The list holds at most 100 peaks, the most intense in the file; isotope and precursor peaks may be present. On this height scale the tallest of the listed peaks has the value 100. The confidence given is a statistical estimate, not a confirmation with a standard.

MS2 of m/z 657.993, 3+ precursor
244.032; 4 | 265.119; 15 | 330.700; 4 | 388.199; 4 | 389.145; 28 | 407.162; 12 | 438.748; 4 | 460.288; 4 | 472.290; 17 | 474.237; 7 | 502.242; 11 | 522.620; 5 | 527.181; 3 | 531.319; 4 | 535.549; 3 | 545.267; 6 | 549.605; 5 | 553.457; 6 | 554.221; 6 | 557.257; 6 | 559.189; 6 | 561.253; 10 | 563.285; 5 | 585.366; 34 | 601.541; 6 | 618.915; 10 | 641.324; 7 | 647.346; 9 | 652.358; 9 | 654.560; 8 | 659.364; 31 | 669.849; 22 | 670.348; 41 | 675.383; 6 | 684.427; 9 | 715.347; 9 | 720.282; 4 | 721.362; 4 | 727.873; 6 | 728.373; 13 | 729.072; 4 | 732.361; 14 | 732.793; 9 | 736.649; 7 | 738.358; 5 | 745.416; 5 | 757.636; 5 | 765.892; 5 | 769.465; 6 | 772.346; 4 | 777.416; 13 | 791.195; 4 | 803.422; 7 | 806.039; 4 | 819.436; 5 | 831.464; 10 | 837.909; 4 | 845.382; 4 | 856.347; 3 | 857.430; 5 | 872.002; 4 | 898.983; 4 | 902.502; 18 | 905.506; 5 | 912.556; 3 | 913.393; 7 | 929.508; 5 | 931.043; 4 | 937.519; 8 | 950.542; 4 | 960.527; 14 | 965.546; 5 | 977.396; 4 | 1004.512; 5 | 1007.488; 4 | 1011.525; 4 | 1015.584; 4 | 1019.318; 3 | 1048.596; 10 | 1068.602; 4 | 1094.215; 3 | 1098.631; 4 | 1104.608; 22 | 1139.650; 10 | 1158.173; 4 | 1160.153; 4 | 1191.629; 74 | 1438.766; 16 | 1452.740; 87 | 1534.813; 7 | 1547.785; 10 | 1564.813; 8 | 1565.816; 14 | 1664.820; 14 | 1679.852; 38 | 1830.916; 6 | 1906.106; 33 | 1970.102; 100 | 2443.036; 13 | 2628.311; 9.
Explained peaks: [(1452.740, "y13"), (1191.629, "y11"), (1679.852, "y15"), (389.145, "b3-H2O"), (1104.608, "y10"), (669.849, "y12 2+"), (265.119, "a2"), (960.527, "y8"), (1565.816, "y14"), (407.162, "b3"), (1547.785, "y14-H2O"), (531.319, "y4")]
Candidate: EYNLNFSGSSTIQEVKR - 90%
Chemical formula: C85H134N24O30
Calculated monoisotopic mass: 1970.9698 Da
Bond coverage: 8 of 16
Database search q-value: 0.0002
Species: Homo sapiens
Neutral mass: 1970.957 Da
Order not shown by the fragments: E1-Y2, G8-S9, S10-Q13, E14-R17

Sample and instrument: Organism: Homo sapiens. Digestion enzyme: trypsin. The data come from timsTOF Pro 2.